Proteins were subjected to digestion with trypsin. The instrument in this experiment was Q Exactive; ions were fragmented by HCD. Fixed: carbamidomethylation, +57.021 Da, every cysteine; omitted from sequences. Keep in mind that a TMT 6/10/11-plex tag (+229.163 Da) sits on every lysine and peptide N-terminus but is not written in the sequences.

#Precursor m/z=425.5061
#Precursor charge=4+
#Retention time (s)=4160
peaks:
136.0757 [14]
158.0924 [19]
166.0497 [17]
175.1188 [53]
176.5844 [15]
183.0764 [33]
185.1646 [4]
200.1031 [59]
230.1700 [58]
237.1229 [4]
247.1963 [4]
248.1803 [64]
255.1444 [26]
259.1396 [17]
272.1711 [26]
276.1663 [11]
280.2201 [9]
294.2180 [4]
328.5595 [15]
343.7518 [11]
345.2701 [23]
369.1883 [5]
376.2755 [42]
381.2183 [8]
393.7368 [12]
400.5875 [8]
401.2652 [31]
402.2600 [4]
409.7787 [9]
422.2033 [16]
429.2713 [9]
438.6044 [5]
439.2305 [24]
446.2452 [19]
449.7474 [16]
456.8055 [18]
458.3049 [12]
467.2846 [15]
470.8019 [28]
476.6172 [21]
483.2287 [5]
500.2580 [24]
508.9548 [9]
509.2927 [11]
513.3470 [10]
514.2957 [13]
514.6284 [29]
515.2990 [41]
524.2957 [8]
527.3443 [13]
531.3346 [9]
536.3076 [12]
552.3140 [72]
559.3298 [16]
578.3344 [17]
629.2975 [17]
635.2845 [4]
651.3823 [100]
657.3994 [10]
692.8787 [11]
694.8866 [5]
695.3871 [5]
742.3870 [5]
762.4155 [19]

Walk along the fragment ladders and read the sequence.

The neutral mass calculated from the precursor m/z 425.5061 and charge 4+ is 1697.995 Da.

y series | from C-terminus | start H2O + H+ (19.018):
y1 175.1188: +156.1010 = R
y2 272.1711: +97.0523 = P
y4 500.2580: +228.0869 = a gap that fits M + P, or N + N (order open)
y5 629.2975: +129.0395 = E
y6 742.3870: +113.0895 = L/I
Subtract the last y ion from the whole peptide (MH+): 956.62 = a gap (residues unknown)

Putting the steps together: (956.62 Da)LE(228.0869 Da)PR. This is not a full sequence. Any L could be I.

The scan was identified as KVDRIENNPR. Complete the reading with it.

(tmt)-K(tmt)VDR weighs 956.617, for the gap of 956.62.
NN weighs 228.086, for the gap of 228.0869.
Peptide mass: 1697.994 Da (calculated).

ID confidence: 99%
Assigned peaks: 158.0924 is y1-NH3, 175.1188 is y1, 230.1700 is tag ion, 255.1444 is y2-NH3, 272.1711 is y2, 294.2180 is b1++, 343.7518 is b2++, 369.1883 is y3-NH3, 400.5875 is b6+++, 401.2652 is b3++, 438.6044 is b7+++, 449.7474 is y7++, 470.8019 is b4-NH3++, 476.6172 is b8+++, 483.2287 is y4-NH3, 500.2580 is y4, 527.3443 is b5-NH3++, 629.2975 is y5, 657.3994 is b7++, 742.3870 is y6